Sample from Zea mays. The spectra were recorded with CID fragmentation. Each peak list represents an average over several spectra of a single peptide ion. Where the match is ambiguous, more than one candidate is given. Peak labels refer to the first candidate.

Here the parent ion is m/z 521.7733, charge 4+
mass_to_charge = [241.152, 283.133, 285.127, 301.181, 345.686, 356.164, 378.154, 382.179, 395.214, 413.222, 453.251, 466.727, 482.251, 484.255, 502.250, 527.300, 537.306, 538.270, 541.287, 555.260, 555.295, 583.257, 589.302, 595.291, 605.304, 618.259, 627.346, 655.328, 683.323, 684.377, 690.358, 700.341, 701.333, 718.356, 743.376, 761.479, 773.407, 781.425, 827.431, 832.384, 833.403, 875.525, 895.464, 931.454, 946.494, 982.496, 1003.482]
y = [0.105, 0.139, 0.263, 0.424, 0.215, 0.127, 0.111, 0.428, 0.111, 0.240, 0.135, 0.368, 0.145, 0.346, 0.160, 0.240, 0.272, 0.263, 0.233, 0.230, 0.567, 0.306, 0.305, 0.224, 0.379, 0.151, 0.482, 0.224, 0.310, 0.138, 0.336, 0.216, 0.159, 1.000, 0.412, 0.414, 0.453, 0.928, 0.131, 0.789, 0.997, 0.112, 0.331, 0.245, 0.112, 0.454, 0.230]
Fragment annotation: 301.18 [y_3 +PGK]; 537.31 [y_5 +HV]; 684.38 [y_6 +F]; 781.43 [y_7 +P]; 895.46 [y_8 +N]; 982.50 [y_9 +S]; 541.29 [y_10^2 +V]; 413.22 [b_3 +KFH]; 484.26 [b_4 +A]; 555.30 [b_5 +A]; 718.36 [b_6 +Y]; 466.73 [b_8^2 +VD]; 1003.48 [b_9 +A]; 502.25 [b_9^2]; 595.29 [b_11^2 +VS]; 395.21 [b_3-H2O]; 538.27 [b_5-NH3]; 700.34 [b_6-H2O]; 701.33 [b_6-NH3]; 527.30 [a_5]; 690.36 [a_6]; 285.13 [int(FH)]; 356.16 [int(FHA)]; 378.15 [int(YVD)]; 382.18 [int(PFH)]
Peptide: KFHAAYVDAVSNPFHVPGK, confident
Chemical formula: C98H142N26O25
Backbone bonds with an ion: 12 of 18